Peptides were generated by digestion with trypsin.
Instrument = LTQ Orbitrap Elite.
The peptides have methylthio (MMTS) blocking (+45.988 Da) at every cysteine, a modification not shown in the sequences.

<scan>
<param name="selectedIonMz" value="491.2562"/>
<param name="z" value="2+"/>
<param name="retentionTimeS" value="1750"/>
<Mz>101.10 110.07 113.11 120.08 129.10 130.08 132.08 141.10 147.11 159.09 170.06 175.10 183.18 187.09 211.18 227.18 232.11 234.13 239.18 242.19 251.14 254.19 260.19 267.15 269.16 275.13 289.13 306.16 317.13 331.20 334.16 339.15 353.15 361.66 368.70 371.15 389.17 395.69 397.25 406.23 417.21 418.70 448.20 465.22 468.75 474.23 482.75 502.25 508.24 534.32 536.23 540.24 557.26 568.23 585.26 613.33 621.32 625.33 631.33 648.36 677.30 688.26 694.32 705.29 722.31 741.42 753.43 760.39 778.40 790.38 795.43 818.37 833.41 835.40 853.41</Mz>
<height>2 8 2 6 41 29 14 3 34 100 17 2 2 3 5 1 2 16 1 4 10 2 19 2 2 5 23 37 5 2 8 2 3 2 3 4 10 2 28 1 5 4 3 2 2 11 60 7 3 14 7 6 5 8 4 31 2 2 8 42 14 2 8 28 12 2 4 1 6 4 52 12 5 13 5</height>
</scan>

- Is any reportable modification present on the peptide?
  No, there is none to report.

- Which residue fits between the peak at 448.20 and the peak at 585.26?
  The match is histidine (H): gap 137.06, residue mass 137.06.

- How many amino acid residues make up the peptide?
  7 residues long.

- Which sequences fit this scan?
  {"WFNHHLK": "secure, 99%"}

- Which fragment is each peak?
  110.07 [immonium H]; 120.08 [immonium F]; 129.10 [y1-H2O]; 147.11 [y1]; 159.09 [immonium W]; 242.19 [y2-H2O]; 260.19 [y2]; 275.13 [HH internal]; 306.16 [a2]; 334.16 [b2]; 353.15 [b5-NH3^2]; 361.66 [b5^2]; 389.17 [NHH internal]; 397.25 [y3]; 448.20 [b3]; 482.75 [precursor-NH3^2]; 502.25 [NHHL internal]; 534.32 [y4]; 557.26 [a4]; 568.23 [b4-NH3]; 585.26 [b4]; 631.33 [y5-NH3]; 648.36 [y5]; 694.32 [a5]; 705.29 [b5-NH3]; 722.31 [b5]; 778.40 [y6-NH3]; 795.43 [y6]; 818.37 [b6-NH3]; 835.40 [b6]

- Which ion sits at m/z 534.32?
  That's y4 at m/z 534.32, in other words the last 4 residues (HHLK), charge 1+.